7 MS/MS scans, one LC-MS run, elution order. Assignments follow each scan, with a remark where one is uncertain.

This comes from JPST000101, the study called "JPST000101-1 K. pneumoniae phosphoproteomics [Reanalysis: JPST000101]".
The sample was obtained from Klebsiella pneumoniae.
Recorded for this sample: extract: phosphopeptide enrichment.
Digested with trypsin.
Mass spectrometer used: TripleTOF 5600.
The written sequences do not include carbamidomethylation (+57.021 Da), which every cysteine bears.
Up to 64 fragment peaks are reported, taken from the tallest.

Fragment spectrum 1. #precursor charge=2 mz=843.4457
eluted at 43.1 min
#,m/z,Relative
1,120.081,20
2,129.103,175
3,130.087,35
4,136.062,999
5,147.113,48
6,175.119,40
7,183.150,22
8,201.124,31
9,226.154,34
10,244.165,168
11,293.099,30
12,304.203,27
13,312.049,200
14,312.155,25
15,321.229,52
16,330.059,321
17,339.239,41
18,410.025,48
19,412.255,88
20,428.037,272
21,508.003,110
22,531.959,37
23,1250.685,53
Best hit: KPIPLGVSESS[Phospho]VPAPK
Assignment confidence: tentative, 40%
Alternative assignments: KPIPLGVSES[Phospho]SVPAPK, speculative, 25%; KPIPLGVS[Phospho]ESSVPAPK, speculative, 20%
The site of the modification is ambiguous.
Peak labels for the first candidate:
- 147.113: y1
- 244.165: y2
- 412.255: y4
- 226.154: b2
- 339.239: b3
- 129.103: y1-H2O
- 130.087: y1-NH3
- 321.229: b3-H2O

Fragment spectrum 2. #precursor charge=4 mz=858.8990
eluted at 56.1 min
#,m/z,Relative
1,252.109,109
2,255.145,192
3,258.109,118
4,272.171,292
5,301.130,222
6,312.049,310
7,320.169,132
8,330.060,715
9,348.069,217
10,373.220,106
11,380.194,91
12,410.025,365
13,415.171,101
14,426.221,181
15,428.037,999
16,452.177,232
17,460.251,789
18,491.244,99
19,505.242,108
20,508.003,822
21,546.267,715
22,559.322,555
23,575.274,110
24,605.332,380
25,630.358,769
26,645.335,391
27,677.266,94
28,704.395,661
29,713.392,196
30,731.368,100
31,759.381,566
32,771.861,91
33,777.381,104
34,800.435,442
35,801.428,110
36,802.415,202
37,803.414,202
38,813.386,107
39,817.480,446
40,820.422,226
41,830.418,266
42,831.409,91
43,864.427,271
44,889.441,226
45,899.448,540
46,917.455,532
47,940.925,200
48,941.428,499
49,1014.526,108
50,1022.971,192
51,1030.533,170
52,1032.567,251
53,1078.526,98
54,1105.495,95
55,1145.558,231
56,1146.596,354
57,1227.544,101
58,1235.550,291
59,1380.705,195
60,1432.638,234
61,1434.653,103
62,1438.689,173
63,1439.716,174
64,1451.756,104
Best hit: RYPEVNASIDGDDVVYHNYFDVSM[Oxidation]AVSTPR
Assignment confidence: firm, 99%
Peak labels:
- 272.171: y2
- 373.220: y3
- 460.251: y4
- 559.322: y5
- 630.358: y6
- 864.427: y8
- 1078.526: y10
- 320.169: b2
- 546.267: b4
- 645.335: b5
- 759.381: b6
- 380.194: b6++
- 830.418: b7
- 917.455: b8
- 1030.533: b9
- 1145.558: b10
- 1432.638: b13
- 1022.971: b18++
- 1235.550: b21++
- 255.145: y2-NH3
- 713.392: y7-CH4SO
- 1014.526: y10-CH4SO
- 1438.689: y13-CH4SO
- 813.386: b7-NH3
- 899.448: b8-H2O
- 252.109: internal-HN
- 301.130: internal-YH
- 415.171: internal-YHN

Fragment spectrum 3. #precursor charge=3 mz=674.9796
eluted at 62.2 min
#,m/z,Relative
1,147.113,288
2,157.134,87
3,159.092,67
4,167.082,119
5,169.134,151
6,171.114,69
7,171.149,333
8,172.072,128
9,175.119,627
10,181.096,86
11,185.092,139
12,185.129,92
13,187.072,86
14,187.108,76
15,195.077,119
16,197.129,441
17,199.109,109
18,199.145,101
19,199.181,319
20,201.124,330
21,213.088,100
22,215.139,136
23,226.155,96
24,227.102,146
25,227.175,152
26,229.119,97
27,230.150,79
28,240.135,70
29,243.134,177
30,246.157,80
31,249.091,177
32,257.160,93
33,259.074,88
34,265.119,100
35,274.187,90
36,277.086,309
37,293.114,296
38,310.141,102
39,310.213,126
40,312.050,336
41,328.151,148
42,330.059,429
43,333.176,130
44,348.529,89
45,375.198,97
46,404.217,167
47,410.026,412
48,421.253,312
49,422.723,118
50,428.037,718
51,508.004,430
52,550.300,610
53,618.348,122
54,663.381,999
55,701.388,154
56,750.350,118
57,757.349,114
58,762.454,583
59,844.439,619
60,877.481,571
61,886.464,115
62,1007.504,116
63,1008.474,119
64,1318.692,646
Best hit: M[Oxidation]ETTKPS[Phospho]FQDVLEFVR
Assignment confidence: fair, 80%
Alternative assignments: M[Oxidation]ETT[Phospho]KPSFQDVLEFVR, speculative, 10%; M[Oxidation]ET[Phospho]TKPSFQDVLEFVR, speculative, 10%
The site of the modification is ambiguous.
Peak labels for the first candidate:
- 175.119: y1
- 274.187: y2
- 421.253: y3
- 550.300: y4
- 663.381: y5
- 762.454: y6
- 877.481: y7
- 277.086: b2
- 257.160: y2-NH3
- 1318.692: y11-H3PO4
- 213.088: b2-CH4SO
- 259.074: b2-H2O
- 249.091: a2
Likely also present: YEVPVIIEAYPETLAGEK, 3+, precursor 674.36. Ions: y1 147.113, b2 293.114, y3 333.176, y4 404.217, y6 618.348, b6 701.388, y8 844.439, y9 1007.504

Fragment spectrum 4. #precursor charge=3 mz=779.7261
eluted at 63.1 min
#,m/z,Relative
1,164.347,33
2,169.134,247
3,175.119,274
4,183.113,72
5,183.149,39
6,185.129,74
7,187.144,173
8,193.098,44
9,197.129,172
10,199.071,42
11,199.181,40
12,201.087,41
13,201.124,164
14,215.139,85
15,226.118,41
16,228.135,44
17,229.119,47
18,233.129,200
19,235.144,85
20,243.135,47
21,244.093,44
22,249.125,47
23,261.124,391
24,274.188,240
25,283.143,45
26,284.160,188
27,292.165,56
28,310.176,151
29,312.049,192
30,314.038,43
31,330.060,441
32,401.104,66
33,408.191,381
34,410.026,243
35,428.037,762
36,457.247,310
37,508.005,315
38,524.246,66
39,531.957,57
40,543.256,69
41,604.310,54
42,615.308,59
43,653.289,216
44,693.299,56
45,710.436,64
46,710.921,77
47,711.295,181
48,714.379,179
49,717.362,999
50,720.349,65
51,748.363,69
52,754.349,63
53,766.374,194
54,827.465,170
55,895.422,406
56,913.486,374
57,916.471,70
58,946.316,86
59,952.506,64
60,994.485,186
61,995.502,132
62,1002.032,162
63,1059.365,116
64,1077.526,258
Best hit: AIDDHTLEVTLSEPVPYFYK
Assignment confidence: good, 90%
Peak labels:
- 310.176: y2
- 457.247: y3
- 717.362: y5
- 913.486: y7
- 185.129: b2
- 653.289: b6
- 766.374: b7
- 895.422: b8
- 994.485: b9
- 292.165: y2-H2O
- 748.363: b7-H2O
- 1077.526: b10-H2O
- 408.191: internal-PYF
- 604.310: internal-PVPYF

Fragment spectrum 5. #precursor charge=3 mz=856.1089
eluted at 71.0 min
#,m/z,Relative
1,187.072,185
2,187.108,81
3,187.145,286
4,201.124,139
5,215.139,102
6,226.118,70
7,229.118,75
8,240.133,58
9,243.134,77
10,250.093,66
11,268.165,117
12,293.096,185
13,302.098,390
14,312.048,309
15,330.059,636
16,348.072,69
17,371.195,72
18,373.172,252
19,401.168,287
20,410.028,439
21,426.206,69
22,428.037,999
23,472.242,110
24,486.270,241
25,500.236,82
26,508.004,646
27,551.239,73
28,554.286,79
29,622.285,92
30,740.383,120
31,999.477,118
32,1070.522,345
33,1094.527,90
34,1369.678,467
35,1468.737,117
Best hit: GEDVVIPGLFAVGEIACVSVHGANR
Assignment confidence: good, 90%
Peak labels:
- 554.286: y5
- 740.383: y7
- 999.477: y9
- 1070.522: y10
- 1369.678: y13
- 1468.737: y14
- 187.072: b2
- 302.098: b3
- 401.168: b4
- 500.236: b5
- 373.172: a4
- 472.242: a5
- 268.165: internal-IPG
- 371.195: internal-GEIA
- 486.270: internal-PGLFA

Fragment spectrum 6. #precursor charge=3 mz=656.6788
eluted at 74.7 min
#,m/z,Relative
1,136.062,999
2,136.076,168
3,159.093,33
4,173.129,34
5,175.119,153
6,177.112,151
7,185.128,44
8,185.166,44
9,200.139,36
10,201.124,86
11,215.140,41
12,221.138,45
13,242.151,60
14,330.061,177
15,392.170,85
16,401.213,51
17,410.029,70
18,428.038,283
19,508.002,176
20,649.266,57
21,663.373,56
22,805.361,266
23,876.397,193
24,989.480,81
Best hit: LPVDGVVEAVIAGVQEGCR
Assignment confidence: good, 90%
Peak labels:
- 175.119: y1
- 392.170: y3
- 649.266: y5
- 805.361: y7
- 876.397: y8
- 989.480: y9
- 242.151: internal-IAG

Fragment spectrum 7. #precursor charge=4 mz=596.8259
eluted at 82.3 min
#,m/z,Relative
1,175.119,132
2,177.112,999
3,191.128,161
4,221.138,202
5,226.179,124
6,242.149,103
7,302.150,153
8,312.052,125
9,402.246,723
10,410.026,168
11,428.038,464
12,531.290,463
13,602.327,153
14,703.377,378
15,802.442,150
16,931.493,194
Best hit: ATFVVDPQGIIQAIEVTAEGIGR
Assignment confidence: good, 90%
Peak labels:
- 175.119: y1
- 402.246: y4
- 531.290: y5
- 602.327: y6
- 703.377: y7
- 802.442: y8
- 931.493: y9
- 302.150: b3-H2O
- 242.149: internal-IQ